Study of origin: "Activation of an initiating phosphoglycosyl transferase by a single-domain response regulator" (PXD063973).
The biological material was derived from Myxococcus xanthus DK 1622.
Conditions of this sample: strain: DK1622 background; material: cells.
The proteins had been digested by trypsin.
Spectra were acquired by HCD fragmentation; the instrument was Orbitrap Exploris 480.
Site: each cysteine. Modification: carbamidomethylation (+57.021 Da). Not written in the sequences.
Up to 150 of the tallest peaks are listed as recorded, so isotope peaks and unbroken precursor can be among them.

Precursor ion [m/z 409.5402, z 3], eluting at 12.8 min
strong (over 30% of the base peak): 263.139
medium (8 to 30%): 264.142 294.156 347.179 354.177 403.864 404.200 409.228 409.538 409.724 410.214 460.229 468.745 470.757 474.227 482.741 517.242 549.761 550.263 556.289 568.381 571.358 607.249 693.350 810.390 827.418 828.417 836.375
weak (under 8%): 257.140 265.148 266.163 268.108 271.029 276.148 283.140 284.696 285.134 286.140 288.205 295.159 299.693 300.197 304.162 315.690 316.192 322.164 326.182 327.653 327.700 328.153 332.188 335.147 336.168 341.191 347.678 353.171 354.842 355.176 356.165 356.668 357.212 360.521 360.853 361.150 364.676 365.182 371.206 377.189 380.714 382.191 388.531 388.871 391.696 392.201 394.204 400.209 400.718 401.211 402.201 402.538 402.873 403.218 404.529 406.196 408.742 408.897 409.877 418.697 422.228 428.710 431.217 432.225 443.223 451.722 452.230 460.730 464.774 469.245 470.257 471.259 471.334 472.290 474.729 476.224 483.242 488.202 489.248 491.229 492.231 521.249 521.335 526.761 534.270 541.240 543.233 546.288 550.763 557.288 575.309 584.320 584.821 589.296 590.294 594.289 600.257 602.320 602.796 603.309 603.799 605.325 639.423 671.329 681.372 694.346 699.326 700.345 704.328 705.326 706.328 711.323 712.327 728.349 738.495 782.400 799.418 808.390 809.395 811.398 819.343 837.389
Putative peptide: KGNAYHGVHPF (very high, 99%)
Modified residues: none
Mass error: -0.4 ppm
Share of listed intensity explained: 48%
Cleavages seen: 8 of 10
Protein: LarA-like N-terminal domain-containing protein (MXAN_1529, Q1DC42)
Position in protein: 457-467
Species: Myxococcus xanthus
Precursor neutral mass: 1225.599 Da
Peptide ends: one end was not made by the enzyme
Residues the ladder does not order: N3-A4, P10-F11
Explained peaks: 263.139: y2; 264.142: y2 isotope; 265.148: y2 2nd isotope; 283.140: b3-NH3; 294.156: int(HGV); 295.159: int(HGV) isotope; 327.653: b6-NH3^2+; 328.153: b6-NH3^2+ isotope; 336.168: b6^2+; 347.179: y6^2+; 347.678: y6^2+ isotope; 354.177: b4-NH3; 355.176: b4-NH3 isotope; 356.165: b7-NH3^2+; 356.668: b7-NH3^2+ isotope; 364.676: b7^2+; 371.206: b4; 382.191: y3-H2O; 403.864: prec-NH3^3+; 404.200: prec-NH3^3+ isotope; 409.538: prec^3+; 409.877: prec^3+ isotope; 428.710: y7^2+; 431.217: int(HGVH); 474.227: b9-NH3^2+; 474.729: b9-NH3^2+ isotope; 482.741: b9^2+; 483.242: b9^2+ isotope; 517.242: b5-NH3; 521.249: y9^2+; 534.270: b5; 549.761: y10^2+; 550.263: y10^2+ isotope; 550.763: y10^2+ 2nd isotope; 556.289: y5; 557.288: y5 isotope; 671.329: b6; 693.350: y6; 711.323: b7-NH3; 712.327: b7-NH3 isotope; 728.349: b7; 799.418: a8; 810.390: b8-NH3; 811.398: b8-NH3 isotope; 827.418: b8; 828.417: b8 isotope